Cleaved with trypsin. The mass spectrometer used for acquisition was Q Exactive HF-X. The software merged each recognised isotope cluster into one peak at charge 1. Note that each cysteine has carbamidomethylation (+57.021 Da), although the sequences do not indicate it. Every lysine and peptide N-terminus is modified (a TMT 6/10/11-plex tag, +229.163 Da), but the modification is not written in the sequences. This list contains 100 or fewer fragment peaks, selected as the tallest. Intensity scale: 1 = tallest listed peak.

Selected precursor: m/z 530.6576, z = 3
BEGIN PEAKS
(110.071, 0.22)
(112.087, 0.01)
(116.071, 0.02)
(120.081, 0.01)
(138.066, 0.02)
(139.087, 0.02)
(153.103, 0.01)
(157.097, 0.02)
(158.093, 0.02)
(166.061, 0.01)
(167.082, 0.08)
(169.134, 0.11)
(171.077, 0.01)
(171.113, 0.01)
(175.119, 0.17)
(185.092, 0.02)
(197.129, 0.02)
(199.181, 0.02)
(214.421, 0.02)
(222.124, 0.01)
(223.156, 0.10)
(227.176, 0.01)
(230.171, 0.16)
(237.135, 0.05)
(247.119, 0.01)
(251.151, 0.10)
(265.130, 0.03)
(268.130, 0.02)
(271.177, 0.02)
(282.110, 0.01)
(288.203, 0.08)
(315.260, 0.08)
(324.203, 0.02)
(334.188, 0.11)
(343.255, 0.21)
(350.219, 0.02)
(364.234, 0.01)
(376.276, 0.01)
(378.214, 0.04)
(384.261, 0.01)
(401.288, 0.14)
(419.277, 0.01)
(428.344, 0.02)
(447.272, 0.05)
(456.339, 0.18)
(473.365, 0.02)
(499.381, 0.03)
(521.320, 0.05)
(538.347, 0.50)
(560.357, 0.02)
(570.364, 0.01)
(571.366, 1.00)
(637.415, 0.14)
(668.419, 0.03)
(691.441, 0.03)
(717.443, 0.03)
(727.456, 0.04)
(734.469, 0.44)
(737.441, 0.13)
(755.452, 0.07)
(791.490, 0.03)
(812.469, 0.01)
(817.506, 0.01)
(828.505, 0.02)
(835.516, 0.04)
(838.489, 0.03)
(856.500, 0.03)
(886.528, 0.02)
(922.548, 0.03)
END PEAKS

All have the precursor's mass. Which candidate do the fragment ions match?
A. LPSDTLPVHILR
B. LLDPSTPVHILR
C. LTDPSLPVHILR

Answer: B
b and y ions matched in the spectrum: 8 for A, 14 for B and 8 for C.

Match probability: 0.99
What each peak is:
| m/z | ion |
|---|---|
| 110.071 | imm H |
| 112.087 | imm R-17 |
| 157.097 | int PS-28 |
| 158.093 | y1-17 |
| 167.082 | int PS-18 |
| 169.134 | int PV-28 |
| 175.119 | y1 |
| 185.092 | int PS |
| 197.129 | int PV |
| 199.181 | int IL-28 |
| 223.156 | int HI-28 |
| 227.176 | int IL |
| 230.171 | whole tag |
| 237.135 | int VH |
| 251.151 | int HI |
| 271.177 | y2-17 |
| 288.203 | y2 |
| 315.260 | a1 |
| 334.188 | int PVH |
| 343.255 | b1 |
| 350.219 | int VHI |
| 364.234 | int HIL |
| 384.261 | y3-17 |
| 401.288 | y3 |
| 428.344 | a2 |
| 447.272 | int PVHI |
| 456.339 | b2 |
| 521.320 | y4-17 |
| 538.347 | y4 |
| 560.357 | int PVHIL |
| 571.366 | b3 |
| 637.415 | y5 |
| 668.419 | b4 |
| 717.443 | y6-17 |
| 727.456 | a5 |
| 734.469 | y6 |
| 737.441 | b5-18 |
| 755.452 | b5 |
| 817.506 | y7-18 |
| 828.505 | a6 |
| 835.516 | y7 |
| 838.489 | b6-18 |
| 856.500 | b6 |
| 922.548 | y8 |